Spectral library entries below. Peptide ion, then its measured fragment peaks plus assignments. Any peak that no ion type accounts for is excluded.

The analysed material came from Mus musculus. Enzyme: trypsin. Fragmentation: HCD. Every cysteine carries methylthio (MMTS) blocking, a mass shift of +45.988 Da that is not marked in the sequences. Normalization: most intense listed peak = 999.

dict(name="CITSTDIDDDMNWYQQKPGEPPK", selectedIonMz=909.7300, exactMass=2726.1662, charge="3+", peaks={147.113: (28, "y1+"), 159.092: (35, "imm(W)"), 161.092: (59, "internal TS-CO"), 171.076: (64, "internal TS-H2O"), 189.087: (78, "internal TS"), 235.093: (999, "a2+"), 244.166: (125, "y2+"), 263.088: (295, "b2+"), 304.115: (37, "internal STD"), 323.208: (49, "y3-H2O+"), 341.218: (743, "y3+"), 346.088: (39, "internal DDD"), 346.124: (55, "b3-H2O+"), 364.135: (75, "b3+"), 405.161: (85, "internal TSTD"), 412.219: (32, "internal KPGE"), 433.156: (43, "b4-H2O+"), 606.322: (45, "y6-H2O+"), 624.335: (471, "y6+"), 679.346: (29, "y11++"), 736.368: (32, "y12++"), 736.867: (32, "y12++ 13C"), 752.428: (117, "y7+"), 801.888: (29, "y13++"), 863.465: (50, "y8-NH3+"), 880.487: (75, "y8+"), 916.916: (43, "y15++"), 974.431: (93, "y16++"), 991.521: (64, "y9-NH3+"), 1008.547: (83, "y9+"), 1030.973: (65, "y17++"), 1031.473: (91, "y17++ 13C"), 1088.492: (53, "y18++"), 1139.013: (48, "y19++"), 1139.508: (77, "y19++ 13C"), 1171.610: (197, "y10+"), 1182.528: (44, "y20++"), 1233.051: (68, "y21++"), 1357.687: (85, "y11+"), 1471.728: (59, "y12+")})
Confidence in the match: 99%

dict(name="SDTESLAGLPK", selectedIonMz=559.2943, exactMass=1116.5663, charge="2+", peaks={84.045: (113, "imm(E-H2O)"), 84.081: (140, "imm(K-NH3)"), 86.097: (999, "imm(L/I)"), 102.055: (136, "imm(E)"), 129.102: (428, "y1-H2O+"), 130.086: (263, "y1-NH3+"), 147.113: (807, "y1+"), 175.071: (184, "a2+"), 203.067: (331, "b2+"), 244.166: (534, "y2+"), 485.309: (131, "y5+"), 598.394: (115, "y6+"), 685.425: (364, "y7+"), 814.467: (147, "y8+"), 874.411: (366, "b9+"), 915.515: (119, "y9+")})
Confidence in the match: 90%

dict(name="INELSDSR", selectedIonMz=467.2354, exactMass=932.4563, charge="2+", peaks={84.045: (36, "imm(E-H2O)"), 86.097: (999, "imm(L/I)"), 88.040: (16, "imm(D)"), 102.056: (60, "imm(E)"), 175.119: (82, "y1+"), 200.140: (61, "a2+"), 211.108: (101, "b2-NH3+"), 216.098: (32, "internal NE-CO"), 226.083: (21, "internal NE-H2O"), 228.135: (244, "b2+"), 244.093: (80, "internal NE"), 262.151: (427, "y2+"), 339.168: (17, "b3-H2O+"), 340.151: (67, "b3-NH3+"), 357.177: (147, "b3+"), 377.179: (43, "y3+"), 464.211: (359, "y4+"), 577.295: (269, "y5+"), 688.329: (36, "y6-H2O+"), 706.337: (240, "y6+"), 803.354: (38, "y7-NH3+"), 820.380: (162, "y7+")})
Confidence in the match: 99%

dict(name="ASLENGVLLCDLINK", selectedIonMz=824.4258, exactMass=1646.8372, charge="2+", peaks={129.102: (91, "y1-H2O+"), 141.066: (70, "b2-H2O+"), 159.077: (99, "b2+"), 173.128: (115, "internal SL-CO"), 201.122: (82, "internal SL"), 215.138: (97, "internal LE-CO"), 229.119: (99, "internal DL"), 243.134: (325, "internal LE"), 254.150: (460, "b3-H2O+"), 261.156: (372, "y2+"), 271.140: (67, "internal NGV"), 374.240: (117, "y3+"), 401.202: (118, "b4+"), 487.322: (118, "y4+"), 491.198: (167, "internal LLCD"), 555.241: (114, "b6-NH3+"), 751.348: (518, "y6+"), 864.431: (459, "y7+"), 977.518: (999, "y8+"), 1076.595: (111, "y9+"), 1133.605: (484, "y10+"), 1247.652: (418, "y11+"), 1376.694: (174, "y12+")})
Confidence in the match: 99%

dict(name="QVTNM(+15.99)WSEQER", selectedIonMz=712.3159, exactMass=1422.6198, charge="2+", peaks={175.119: (329, "y1+"), 200.139: (465, "a2+"), 228.134: (174, "b2+"), 304.162: (999, "y2+"), 573.233: (138, "b5-NH3+"), 648.295: (392, "y5+"), 703.312: (574, "prec-H2O++"), 834.375: (290, "y6+"), 981.413: (126, "y7+"), 1095.449: (126, "y8+"), 1132.504: (197, "y9-CH4SO+"), 1196.502: (344, "y9+")})
Confidence in the match: 99%

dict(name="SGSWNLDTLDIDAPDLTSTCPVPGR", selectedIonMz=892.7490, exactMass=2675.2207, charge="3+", peaks={159.092: (143, "imm(W)"), 175.119: (145, "y1+"), 185.092: (60, "internal PD-CO"), 201.123: (117, "internal LD-CO"), 213.087: (483, "internal PD"), 229.118: (133, "internal LD"), 284.124: (80, "internal DAP"), 312.169: (157, "y3-NH3+"), 326.171: (213, "internal PDL"), 329.193: (999, "y3+"), 330.165: (77, "internal LDT"), 344.146: (102, "internal DID"), 400.161: (65, "b4-H2O+"), 427.218: (152, "internal PDLT"), 445.192: (89, "internal DTLD"), 514.206: (56, "b5-H2O+"), 515.188: (130, "b5-NH3+"), 525.315: (895, "y5+"), 532.215: (76, "b5+"), 627.291: (97, "b6-H2O+"), 628.272: (138, "b6-NH3+"), 644.805: (117, "y12++"), 645.300: (231, "b6+"), 674.311: (546, "y6+"), 760.325: (116, "b7+"), 775.359: (435, "y7+"), 843.357: (60, "b8-H2O+"), 844.361: (63, "b8-H2O+ 13C"), 861.372: (95, "b8+"), 862.391: (809, "y8+"), 956.443: (116, "b9-H2O+"), 963.438: (760, "y9+"), 974.457: (98, "b9+"), 1071.473: (72, "b10-H2O+"), 1076.523: (225, "y10+"), 1089.483: (201, "b10+"), 1184.556: (66, "b11-H2O+"), 1191.552: (182, "y11+"), 1202.563: (80, "b11+"), 1270.596: (87, "y12-H2O+"), 1288.602: (627, "y12+"), 1317.594: (77, "b12+"), 1359.640: (74, "y13+"), 1370.622: (54, "b13-H2O+"), 1371.625: (71, "b13-H2O+ 13C"), 1388.633: (130, "b13+"), 1474.669: (112, "y14+")})
Confidence in the match: 99%